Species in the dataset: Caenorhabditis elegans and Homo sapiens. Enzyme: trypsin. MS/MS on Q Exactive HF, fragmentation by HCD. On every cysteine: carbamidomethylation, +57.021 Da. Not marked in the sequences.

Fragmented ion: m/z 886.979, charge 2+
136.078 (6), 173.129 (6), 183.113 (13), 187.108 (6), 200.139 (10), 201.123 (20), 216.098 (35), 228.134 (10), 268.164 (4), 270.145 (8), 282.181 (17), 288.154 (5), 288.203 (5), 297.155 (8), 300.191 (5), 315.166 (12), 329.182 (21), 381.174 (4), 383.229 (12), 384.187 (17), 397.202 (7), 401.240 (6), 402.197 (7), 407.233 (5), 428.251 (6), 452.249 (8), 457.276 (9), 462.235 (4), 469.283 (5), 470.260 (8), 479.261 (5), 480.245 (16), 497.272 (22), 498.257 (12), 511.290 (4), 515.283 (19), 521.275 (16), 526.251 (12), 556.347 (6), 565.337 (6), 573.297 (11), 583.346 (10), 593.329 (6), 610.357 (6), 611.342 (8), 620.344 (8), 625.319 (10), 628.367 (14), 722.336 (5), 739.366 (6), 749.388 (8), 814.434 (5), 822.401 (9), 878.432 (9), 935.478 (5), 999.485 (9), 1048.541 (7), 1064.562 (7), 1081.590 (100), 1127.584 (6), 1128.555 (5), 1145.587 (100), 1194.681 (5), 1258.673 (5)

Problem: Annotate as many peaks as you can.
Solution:
- y10, 1145.587
- y10-CH4SO, 1081.590
- int TN, 216.098
- b5-H2O, 497.272
- int TNI, 329.182
- b2, 201.123
- b5, 515.283
- b3-H2O, 282.181
- y4, 521.275
- b6, 628.367
- b2-H2O, 183.113
- b4-H2O, 383.229
- int PGIEE, 526.251
- b5-NH3, 498.257
- int VTN, 315.166
- y10++, 573.297
- int PGIEEV, 625.319
- int NI-CO, 200.139
- int NI, 228.134
- y4-CH4SO, 457.276
- y7, 878.432
- y6, 749.388
- int VTN-H2O, 297.155
- b6-NH3, 611.342
- y5, 620.344
- int SVT-H2O, 270.145
- int SVTN, 402.197
- y9, 1048.541
- int VTNI, 428.251
- y5-CH4SO, 556.347
- b6-H2O, 610.357
- a2, 173.129
- y10-H2O, 1127.584
- int SV, 187.108
- b4, 401.240
- int SVT, 288.154
- y11, 1258.673
- y7-CH4SO, 814.434
- y3, 407.233
- y11-CH4SO, 1194.681
- y10-NH3, 1128.555
- b3, 300.191
- int IPG, 268.164

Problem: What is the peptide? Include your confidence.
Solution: LSVTNIPGIEEVNM(ox)IK
ID confidence: 0.99

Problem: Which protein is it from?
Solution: Transcription factor BTF3 homolog (icd-1, Q18885, Caenorhabditis elegans), residues 53 to 68.

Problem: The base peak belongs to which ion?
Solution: At m/z 1145.587 the ion is y10, which denotes the last 10 residues (PGIEEVNMIK), charge 1+.

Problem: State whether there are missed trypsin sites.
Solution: Missed sites: 0.

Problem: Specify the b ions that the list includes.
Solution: b2, b3, b4, b5 and b6.